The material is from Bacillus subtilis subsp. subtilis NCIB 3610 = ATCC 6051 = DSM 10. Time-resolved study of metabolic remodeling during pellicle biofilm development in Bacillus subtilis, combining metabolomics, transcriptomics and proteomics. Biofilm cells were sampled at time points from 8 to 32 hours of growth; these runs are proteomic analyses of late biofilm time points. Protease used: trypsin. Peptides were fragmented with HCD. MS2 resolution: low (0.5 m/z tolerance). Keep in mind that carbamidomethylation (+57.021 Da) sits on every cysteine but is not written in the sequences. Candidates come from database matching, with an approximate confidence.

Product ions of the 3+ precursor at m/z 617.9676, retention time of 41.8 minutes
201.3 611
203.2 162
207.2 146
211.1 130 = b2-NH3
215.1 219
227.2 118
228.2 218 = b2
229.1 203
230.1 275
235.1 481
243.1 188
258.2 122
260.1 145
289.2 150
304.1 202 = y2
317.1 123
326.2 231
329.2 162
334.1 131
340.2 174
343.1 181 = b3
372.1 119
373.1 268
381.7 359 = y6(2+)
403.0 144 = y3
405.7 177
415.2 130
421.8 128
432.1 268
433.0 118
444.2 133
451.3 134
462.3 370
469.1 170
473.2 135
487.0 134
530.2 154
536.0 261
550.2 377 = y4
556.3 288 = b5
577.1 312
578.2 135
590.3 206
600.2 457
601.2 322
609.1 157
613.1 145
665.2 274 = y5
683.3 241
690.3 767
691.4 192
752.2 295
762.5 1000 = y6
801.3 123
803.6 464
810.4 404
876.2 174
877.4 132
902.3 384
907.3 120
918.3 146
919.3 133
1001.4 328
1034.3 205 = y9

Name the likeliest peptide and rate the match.
NIDNVYVSANPDFVER - 0.99

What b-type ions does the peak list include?
b2, b3 and b5.

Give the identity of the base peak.
Ion: y6. m/z: 762.5. Corresponds to the last 6 residues (PDFVER), charge 1+.